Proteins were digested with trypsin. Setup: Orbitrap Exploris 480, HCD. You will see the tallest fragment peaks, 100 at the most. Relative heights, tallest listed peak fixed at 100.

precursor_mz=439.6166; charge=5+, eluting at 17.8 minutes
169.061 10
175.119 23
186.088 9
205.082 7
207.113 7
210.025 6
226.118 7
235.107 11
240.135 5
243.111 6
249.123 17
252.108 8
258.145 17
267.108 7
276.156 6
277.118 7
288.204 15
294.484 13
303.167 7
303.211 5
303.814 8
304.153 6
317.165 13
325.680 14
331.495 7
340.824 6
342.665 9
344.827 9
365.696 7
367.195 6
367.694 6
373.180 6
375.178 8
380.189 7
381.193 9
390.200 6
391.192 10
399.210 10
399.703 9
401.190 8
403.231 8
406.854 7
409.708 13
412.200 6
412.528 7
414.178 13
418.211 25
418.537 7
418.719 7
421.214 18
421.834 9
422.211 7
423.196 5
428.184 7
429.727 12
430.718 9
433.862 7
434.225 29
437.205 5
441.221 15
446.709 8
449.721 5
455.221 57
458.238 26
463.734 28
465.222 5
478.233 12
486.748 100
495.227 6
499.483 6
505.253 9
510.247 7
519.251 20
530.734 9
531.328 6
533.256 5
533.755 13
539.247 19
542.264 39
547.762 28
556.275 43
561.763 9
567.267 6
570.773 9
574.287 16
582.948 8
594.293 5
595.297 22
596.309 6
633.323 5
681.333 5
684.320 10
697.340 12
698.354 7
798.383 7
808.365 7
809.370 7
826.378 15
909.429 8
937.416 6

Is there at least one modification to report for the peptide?
No modification to report.

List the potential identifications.
FEHNRPQQGQGGQRPSNEK [very high, 99%]

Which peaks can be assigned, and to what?
276.156 y(2), 390.200 y(3), 574.287 y(5), 365.696 y(6) 2+, 429.727 y(7) 2+, 458.238 y(8) 2+, 486.748 y(9) 2+, 556.275 y(15) 3+, 594.293 y(16) 3+, 277.118 b(2), 414.178 b(3), 684.320 b(5), 342.665 b(5) 2+, 391.192 b(6) 2+, 909.429 b(7), 455.221 b(7) 2+, 303.814 b(7) 3+, 519.251 b(8) 2+, 547.762 b(9) 2+, 258.145 y(2)-H2O, 421.214 y(7)-NH3 2+, 449.721 y(8)-NH3 2+, 478.233 y(9)-NH3 2+, 542.264 y(10)-NH3 2+, 570.773 y(11)-NH3 2+, 446.709 b(7)-NH3 2+, 510.247 b(8)-H2O 2+, 539.247 b(9)-NH3 2+, 249.123 a(2), 186.088 internal QG, 226.118 internal PQ, 243.111 internal GQG, 252.108 internal HN, 267.108 internal EH, 399.210 internal GGQR

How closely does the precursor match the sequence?
Calculation gives m/z 439.6158, hence an error of +1.9 ppm.

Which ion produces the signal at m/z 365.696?
That peak, m/z 365.696, is y(6) 2+: the last 6 residues (RPSNEK), charge 2+.